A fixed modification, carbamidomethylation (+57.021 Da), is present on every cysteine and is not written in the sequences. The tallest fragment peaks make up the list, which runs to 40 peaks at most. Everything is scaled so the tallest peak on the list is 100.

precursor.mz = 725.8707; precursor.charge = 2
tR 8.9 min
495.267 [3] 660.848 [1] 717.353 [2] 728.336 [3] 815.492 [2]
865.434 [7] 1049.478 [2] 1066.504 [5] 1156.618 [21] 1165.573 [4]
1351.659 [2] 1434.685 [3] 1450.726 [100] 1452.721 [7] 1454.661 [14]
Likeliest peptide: VWVSNPSWPNHK 90%
Calculated monoisotopic mass: 1449.7153 Da
Share of listed intensity explained: 71%
Species: Escherichia coli
Observed mass: 1449.727 Da
Annotation:
495.267 [3] [y4] 660.848 [1] [unassigned] 717.353 [2] [precursor-NH3²⁺] 728.336 [3] [unassigned] 815.492 [2] [unassigned]
865.434 [7] [y7] 1049.478 [2] [y9-NH3] 1066.504 [5] [y9] 1156.618 [21] [unassigned] 1165.573 [4] [y10]
1351.659 [2] [y11] 1434.685 [3] [unassigned] 1450.726 [100] [precursor] 1452.721 [7] [unassigned] 1454.661 [14] [unassigned]

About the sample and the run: Organism of origin: Escherichia coli. Experimental condition: material: affinity-purified GFP-mCherry reporter protein; extract: trypsin and chymotrypsin digest. Digestion of the proteins employed trypsin. Instrument for these spectra: timsTOF Pro.